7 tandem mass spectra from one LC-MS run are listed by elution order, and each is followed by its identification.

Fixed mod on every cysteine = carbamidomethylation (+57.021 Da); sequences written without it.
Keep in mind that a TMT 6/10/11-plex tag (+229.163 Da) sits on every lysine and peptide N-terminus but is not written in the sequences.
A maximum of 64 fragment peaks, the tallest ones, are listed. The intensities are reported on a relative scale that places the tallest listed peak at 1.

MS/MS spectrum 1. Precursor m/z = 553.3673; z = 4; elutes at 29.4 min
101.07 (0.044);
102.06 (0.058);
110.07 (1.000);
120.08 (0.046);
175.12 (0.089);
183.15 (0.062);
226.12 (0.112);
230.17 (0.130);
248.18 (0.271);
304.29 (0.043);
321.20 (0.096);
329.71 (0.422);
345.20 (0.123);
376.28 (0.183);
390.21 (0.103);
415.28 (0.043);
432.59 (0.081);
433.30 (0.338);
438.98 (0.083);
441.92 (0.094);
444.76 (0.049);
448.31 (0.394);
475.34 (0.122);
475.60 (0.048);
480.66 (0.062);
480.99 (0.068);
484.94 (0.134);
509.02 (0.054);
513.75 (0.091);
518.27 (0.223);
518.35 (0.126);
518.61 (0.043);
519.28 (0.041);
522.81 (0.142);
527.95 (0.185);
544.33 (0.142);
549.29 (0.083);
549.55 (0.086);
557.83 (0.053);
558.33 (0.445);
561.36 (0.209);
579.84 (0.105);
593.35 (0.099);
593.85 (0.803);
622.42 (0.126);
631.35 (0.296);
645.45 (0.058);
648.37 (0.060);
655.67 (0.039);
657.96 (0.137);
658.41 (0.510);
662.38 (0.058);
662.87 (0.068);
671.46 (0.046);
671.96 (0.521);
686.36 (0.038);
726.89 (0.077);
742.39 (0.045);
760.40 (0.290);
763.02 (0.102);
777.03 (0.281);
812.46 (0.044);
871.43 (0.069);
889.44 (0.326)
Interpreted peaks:
m/z 101.07: imm Q
m/z 230.17: tag ion
m/z 321.20: y4-NH3++
m/z 329.71: y4++
m/z 376.28: y1+
m/z 415.28: b5+++
m/z 433.30: y2+
m/z 448.31: b6+++
m/z 480.66: b7+++
m/z 480.99: b7+++ iso1
m/z 518.35: b8+++
m/z 544.33: y3-NH3+
m/z 561.36: y3+
m/z 622.42: b5++
m/z 658.41: y4+
m/z 671.96: b6++
m/z 777.03: b8++
Top candidate: KKPTTVPLPQGK (99%)
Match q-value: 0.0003
Measured neutral mass: 2209.440 Da

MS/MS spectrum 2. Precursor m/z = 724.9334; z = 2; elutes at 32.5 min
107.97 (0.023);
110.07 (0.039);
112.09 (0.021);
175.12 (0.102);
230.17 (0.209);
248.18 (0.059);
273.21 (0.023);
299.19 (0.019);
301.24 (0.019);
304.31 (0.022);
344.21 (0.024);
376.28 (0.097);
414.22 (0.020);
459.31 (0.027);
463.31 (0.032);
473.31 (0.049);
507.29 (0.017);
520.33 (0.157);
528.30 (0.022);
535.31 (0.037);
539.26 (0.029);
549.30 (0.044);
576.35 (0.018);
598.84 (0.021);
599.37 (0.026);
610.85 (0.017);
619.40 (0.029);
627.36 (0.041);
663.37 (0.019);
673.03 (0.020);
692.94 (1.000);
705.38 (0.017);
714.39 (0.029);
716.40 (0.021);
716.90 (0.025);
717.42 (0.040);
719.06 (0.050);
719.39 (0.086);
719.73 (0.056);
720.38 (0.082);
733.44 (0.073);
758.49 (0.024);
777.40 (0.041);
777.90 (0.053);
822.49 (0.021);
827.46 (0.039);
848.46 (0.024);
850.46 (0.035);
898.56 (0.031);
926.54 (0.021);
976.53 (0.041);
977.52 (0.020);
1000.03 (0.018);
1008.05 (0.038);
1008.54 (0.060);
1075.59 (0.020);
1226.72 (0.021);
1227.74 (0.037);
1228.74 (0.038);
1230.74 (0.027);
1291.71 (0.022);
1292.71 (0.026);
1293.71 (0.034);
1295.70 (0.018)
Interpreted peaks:
m/z 230.17: tag ion
m/z 344.21: b2+
m/z 376.28: y1+
m/z 459.31: y2-CH4SO+
m/z 528.30: b4+
m/z 599.37: a5+
m/z 627.36: b5+
m/z 714.39: b6+
m/z 716.40: p-NH3++
m/z 758.49: y5-CH4SO+
m/z 822.49: y5+
m/z 926.54: b8+
Top candidate: GGPSVSIVM(+15.99)K (90%)
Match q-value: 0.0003
Measured neutral mass: 1447.852 Da

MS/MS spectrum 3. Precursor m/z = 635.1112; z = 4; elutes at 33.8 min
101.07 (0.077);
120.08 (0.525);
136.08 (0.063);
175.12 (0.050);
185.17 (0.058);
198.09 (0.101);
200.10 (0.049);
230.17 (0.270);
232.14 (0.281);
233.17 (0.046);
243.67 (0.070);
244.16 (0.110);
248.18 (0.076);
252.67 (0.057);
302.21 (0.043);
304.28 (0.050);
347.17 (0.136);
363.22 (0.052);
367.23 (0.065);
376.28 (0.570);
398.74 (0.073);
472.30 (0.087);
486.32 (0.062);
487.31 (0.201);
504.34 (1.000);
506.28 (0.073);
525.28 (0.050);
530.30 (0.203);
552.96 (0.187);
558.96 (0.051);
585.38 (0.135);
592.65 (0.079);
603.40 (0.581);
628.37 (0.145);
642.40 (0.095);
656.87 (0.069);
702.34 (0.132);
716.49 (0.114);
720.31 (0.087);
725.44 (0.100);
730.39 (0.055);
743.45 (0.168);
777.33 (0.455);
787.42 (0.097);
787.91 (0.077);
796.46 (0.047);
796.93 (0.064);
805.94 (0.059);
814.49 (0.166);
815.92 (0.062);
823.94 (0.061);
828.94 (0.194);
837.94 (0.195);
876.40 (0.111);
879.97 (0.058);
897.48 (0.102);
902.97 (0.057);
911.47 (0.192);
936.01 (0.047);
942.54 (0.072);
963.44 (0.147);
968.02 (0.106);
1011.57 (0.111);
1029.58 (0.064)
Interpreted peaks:
m/z 101.07: imm Q
m/z 120.08: imm F
m/z 136.08: imm Y
m/z 230.17: tag ion
m/z 244.16: y2-NH3++
m/z 252.67: y2++
m/z 302.21: y3++
m/z 367.23: b1+
m/z 376.28: y1+
m/z 487.31: y2-NH3+
m/z 504.34: y2+
m/z 525.28: b11+++
m/z 530.30: b2+
m/z 558.96: b12+++
m/z 603.40: y3+
m/z 628.37: b7++
m/z 656.87: b8++
m/z 702.34: b4+
m/z 716.49: y4+
m/z 730.39: b9++
m/z 787.42: b11++
m/z 828.94: b12-H2O++
m/z 837.94: b12++
m/z 902.97: b13-NH3++
m/z 911.47: b13++
m/z 968.02: b14++
Top candidate: HYGDKPVGM(+15.99)GGTFLVQK (99%)
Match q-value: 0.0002
Measured neutral mass: 2536.416 Da
Likely also present: EILGTAQSVGCNVDGR (3+, m/z 635.66): y1+ 175.12, y2+ 232.14, y3+ 347.17, b2+ 472.30, b3+ 585.38, b4+ 642.40, y6+ 720.31, b5+ 743.45, y7+ 777.33, b6+ 814.49, y8+ 876.40, y9+ 963.44, b8+ 1029.58

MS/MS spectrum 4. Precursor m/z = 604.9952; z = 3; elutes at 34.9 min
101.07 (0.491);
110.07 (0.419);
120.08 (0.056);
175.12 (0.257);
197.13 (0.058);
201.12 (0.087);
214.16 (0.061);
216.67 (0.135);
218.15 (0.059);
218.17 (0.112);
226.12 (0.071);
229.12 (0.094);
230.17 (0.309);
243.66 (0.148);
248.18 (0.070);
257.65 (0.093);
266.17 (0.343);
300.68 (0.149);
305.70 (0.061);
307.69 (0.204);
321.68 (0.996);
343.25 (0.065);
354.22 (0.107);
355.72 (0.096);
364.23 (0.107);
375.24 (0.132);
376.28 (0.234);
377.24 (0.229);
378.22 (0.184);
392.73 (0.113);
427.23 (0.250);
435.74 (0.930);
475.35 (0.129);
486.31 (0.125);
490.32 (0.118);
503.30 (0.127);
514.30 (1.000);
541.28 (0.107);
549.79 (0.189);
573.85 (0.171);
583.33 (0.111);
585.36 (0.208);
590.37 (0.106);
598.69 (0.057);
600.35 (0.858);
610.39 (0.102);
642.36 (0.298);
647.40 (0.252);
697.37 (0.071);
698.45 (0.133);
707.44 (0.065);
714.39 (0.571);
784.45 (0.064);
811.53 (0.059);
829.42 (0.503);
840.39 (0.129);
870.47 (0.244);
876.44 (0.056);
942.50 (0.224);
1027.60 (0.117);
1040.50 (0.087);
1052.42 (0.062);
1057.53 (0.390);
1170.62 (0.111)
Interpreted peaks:
m/z 101.07: imm Q
m/z 110.07: imm H
m/z 120.08: imm F
m/z 175.12: y1+
m/z 201.12: internal SI
m/z 226.12: internal PQ
m/z 229.12: internal LD
m/z 230.17: tag ion
m/z 257.65: b2++
m/z 300.68: y5++
m/z 321.68: b3++
m/z 375.24: y3+
m/z 377.24: b1+
m/z 378.22: b4++
m/z 427.23: b5-NH3++
m/z 435.74: b5++
m/z 486.31: a2+
m/z 503.30: y4+
m/z 514.30: b2+
m/z 541.28: b7-NH3++
m/z 549.79: b7++
m/z 600.35: y5+
m/z 642.36: b3+
m/z 697.37: y6-NH3+
m/z 714.39: y6+
m/z 829.42: y7+
m/z 870.47: b5+
m/z 942.50: y8+
m/z 1040.50: y9-NH3+
m/z 1057.53: y9+
m/z 1170.62: y10+
Top candidate: FHQLDIDNPQSIR picked at isotope +1 (90%)
Measured neutral mass: 1811.964 Da (M+1 peak)

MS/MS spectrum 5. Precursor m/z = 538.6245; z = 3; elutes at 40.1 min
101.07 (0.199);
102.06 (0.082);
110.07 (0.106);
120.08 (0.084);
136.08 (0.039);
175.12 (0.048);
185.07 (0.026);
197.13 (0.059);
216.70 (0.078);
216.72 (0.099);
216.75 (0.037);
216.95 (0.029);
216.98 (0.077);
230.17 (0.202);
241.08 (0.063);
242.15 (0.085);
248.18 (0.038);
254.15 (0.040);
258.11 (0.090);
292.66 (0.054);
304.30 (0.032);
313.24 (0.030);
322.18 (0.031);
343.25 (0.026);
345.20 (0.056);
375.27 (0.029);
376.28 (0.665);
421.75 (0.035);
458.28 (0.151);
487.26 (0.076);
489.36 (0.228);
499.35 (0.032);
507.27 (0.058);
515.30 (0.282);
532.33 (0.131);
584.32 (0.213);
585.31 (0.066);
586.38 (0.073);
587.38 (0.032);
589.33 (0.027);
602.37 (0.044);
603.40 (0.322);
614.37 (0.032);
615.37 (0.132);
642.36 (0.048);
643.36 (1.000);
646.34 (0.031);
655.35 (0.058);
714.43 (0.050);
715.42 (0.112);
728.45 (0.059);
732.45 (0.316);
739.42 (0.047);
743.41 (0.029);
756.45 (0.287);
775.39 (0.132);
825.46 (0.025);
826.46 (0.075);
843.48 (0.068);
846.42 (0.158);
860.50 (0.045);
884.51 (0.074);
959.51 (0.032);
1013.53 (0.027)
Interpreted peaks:
m/z 101.07: imm Q
m/z 102.06: imm E
m/z 175.12: y1+
m/z 230.17: tag ion
m/z 292.66: y5++
m/z 343.25: b1+
m/z 458.28: b2+
m/z 487.26: y4+
m/z 584.32: y5+
m/z 589.33: b3+
m/z 646.34: b4+
m/z 655.35: y6+
m/z 775.39: b5+
m/z 846.42: b6+
m/z 959.51: b7+
Top candidate: LDMGEALAPPSQR (90%)
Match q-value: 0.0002
Measured neutral mass: 1612.852 Da
Likely also present: DLGQLQENLK (3+, m/z 539.32): y1+ 376.28, y2+ 489.36, b3+ 515.30, y3+ 603.40, b4+ 643.36, y4+ 732.45, b5+ 756.45, y5+ 860.50, b6+ 884.51

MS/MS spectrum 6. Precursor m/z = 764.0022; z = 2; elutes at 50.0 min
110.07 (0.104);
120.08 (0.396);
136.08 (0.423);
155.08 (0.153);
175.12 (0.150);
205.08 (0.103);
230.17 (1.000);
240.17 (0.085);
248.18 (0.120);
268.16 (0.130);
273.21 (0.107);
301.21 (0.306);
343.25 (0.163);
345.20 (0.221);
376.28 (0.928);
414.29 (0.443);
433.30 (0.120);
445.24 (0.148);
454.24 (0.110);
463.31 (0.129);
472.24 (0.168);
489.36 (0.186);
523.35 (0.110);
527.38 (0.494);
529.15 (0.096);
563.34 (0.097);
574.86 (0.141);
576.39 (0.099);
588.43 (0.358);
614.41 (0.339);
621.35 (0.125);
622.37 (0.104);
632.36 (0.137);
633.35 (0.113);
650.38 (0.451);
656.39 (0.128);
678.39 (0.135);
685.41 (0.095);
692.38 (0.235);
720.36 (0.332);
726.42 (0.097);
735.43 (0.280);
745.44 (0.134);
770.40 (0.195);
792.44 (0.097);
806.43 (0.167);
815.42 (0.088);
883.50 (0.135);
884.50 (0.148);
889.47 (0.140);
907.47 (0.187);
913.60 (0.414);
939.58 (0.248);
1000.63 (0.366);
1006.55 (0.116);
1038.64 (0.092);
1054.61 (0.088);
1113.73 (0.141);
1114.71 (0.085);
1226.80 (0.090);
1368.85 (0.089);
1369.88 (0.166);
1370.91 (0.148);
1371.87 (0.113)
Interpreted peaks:
m/z 230.17: tag ion
m/z 273.21: a1+
m/z 301.21: b1+
m/z 376.28: y1+
m/z 414.29: b2+
m/z 489.36: y2+
m/z 527.38: b3+
m/z 588.43: y3+
m/z 614.41: b4+
m/z 913.60: y6+
m/z 939.58: b7+
m/z 1000.63: y7+
m/z 1038.64: b8+
m/z 1226.80: y9+
Top candidate: ALISPLDVIK (99%)
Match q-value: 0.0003
Measured neutral mass: 1525.990 Da

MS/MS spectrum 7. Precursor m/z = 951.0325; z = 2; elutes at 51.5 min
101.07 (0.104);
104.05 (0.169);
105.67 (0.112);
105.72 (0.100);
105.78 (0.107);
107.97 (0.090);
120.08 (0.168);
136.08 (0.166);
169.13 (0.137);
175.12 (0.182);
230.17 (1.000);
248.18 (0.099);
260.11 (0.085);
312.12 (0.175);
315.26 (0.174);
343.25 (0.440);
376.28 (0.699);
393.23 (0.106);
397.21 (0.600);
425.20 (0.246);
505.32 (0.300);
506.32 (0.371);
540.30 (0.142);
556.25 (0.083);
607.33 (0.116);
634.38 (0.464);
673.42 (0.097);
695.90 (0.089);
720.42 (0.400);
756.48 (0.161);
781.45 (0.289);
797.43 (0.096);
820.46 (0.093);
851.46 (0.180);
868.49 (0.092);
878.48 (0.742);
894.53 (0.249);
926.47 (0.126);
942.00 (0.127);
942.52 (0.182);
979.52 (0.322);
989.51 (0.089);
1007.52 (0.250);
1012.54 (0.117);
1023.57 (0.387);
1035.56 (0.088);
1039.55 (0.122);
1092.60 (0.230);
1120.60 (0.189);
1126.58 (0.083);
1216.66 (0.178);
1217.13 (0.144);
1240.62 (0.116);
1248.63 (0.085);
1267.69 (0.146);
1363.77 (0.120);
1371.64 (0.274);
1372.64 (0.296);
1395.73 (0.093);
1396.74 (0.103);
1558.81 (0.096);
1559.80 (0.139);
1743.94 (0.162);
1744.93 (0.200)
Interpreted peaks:
m/z 101.07: imm Q
m/z 120.08: imm F
m/z 136.08: imm Y
m/z 230.17: tag ion
m/z 315.26: a1+
m/z 343.25: b1+
m/z 376.28: y1+
m/z 505.32: y2+
m/z 506.32: b2+
m/z 634.38: b3+
m/z 781.45: b4+
m/z 878.48: y5+
m/z 894.53: b5+
m/z 942.52: p-NH3++
m/z 989.51: y6-H2O+
m/z 1007.52: y6+
m/z 1023.57: b6+
m/z 1267.69: b8+
m/z 1395.73: y9+
m/z 1396.74: b9+
m/z 1558.81: y10+
m/z 1559.80: y10+ iso1
Top candidate: LYQFIEPFEEK (99%)
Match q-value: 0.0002
Measured neutral mass: 1900.050 Da

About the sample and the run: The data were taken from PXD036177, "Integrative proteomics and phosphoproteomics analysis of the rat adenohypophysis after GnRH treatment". Organism: Rattus norvegicus. Proteolysis: trypsin. Instrument: Q Exactive HF; fragmentation: HCD.